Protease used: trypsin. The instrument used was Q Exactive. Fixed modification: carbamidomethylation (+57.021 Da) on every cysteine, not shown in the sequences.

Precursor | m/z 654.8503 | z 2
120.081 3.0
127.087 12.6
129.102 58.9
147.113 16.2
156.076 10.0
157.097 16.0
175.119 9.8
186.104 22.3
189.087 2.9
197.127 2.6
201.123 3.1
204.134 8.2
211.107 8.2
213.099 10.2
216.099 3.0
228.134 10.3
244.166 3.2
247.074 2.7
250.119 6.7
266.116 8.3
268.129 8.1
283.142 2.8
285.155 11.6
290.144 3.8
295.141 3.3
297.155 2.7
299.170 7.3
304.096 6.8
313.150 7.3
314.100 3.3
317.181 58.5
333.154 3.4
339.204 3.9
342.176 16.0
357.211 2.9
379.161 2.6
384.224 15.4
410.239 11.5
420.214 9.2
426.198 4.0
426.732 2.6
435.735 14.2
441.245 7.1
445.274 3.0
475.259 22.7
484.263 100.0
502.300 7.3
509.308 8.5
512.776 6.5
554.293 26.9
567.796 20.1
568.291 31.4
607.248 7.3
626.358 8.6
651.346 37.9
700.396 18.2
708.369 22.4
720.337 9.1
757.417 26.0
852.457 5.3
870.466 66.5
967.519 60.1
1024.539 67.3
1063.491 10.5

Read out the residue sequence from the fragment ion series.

With a charge of 2+, the precursor at m/z 654.8503 amounts to 1307.686 Da as a neutral molecule.

y ions in order from the C-terminus, measured from water plus a proton (19.018):
y1 147.113: +128.095 = K
y2 204.134: +57.021 = G
y3 317.181: +113.047 = P(+15.99)
y4 445.274: +128.093 = K
y5 502.300: +57.026 = G
y7 700.396: +198.096 = tentatively P + T, order unknown
y8 757.417: +57.021 = G
y9 870.466: +113.049 = P(+15.99)
y10 967.519: +97.053 = P
y11 1024.539: +57.020 = G
From the last y ion to the whole peptide (MH+): 284.15 = tentatively Q + R, order unknown

With a proton (1.007) as the starting point, the b ladder from the N-terminus reads:
b ion 157.097: +156.090 = tentatively R, or G + V, order unknown
b ion 285.155: +128.058 = Q
b ion 342.176: +57.021 = G

Result: [156.090]QGPP(+15.99)G[198.096]GKP(+15.99)GK, incomplete where a mass is shown.

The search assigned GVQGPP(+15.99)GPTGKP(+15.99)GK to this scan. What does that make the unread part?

GV weighs 156.090, for the gap of 156.090.
PT weighs 198.100, for the gap of 198.096.
Whole peptide: calculated 1307.683 Da, measured 1307.686.

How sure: 90%
Peak assignments:
147.113 → y1 +K
204.134 → y2 +G
317.181 → y3 +P(+15.99)
445.274 → y4 +K
502.300 → y5 +G
700.396 → y7 +PT
757.417 → y8 +G
870.466 → y9 +P(+15.99)
435.735 → y9++
967.519 → y10 +P
484.263 → y10++
1024.539 → y11 +G
512.776 → y11++
157.097 → b2 +GV
285.155 → b3 +Q
342.176 → b4 +G
299.170 → y3-H2O
852.457 → y9-H2O
426.732 → y9-H2O++
475.259 → y10-H2O++
567.796 → y12-H2O++
568.291 → y12-NH3++
268.129 → b3-NH3
129.102 → a2
211.107 → internal PP(+15.99)
228.134 → internal VQ
283.142 → internal QGP
313.150 → internal GPTG
384.224 → internal PTGK
426.198 → internal P(+15.99)GPTG
554.293 → internal P(+15.99)GPTGK